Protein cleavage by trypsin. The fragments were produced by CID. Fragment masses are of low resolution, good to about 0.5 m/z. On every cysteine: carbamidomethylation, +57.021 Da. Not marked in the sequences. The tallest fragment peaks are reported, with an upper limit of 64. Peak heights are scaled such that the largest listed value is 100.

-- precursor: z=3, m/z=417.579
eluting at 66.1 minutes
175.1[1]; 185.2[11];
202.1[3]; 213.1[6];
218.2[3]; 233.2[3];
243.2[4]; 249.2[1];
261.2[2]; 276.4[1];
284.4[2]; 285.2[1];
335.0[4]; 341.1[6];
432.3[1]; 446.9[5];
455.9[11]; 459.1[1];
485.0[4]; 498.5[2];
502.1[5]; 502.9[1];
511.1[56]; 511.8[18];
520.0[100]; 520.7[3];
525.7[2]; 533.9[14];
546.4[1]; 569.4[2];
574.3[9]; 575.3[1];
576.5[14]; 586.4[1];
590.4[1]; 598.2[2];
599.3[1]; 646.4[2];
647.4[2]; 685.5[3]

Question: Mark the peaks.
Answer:
455.9 → y8++
520.0 → y9++ +Q
576.5 → y10++ +I
213.1 → b2+ +VI
341.1 → b3+ +Q
185.2 → a2+
511.1 → y9-H2O++ or y9-NH3++

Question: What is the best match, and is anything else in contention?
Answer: {"VIQELVHTGVR": 0.99}

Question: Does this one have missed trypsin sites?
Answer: There are none.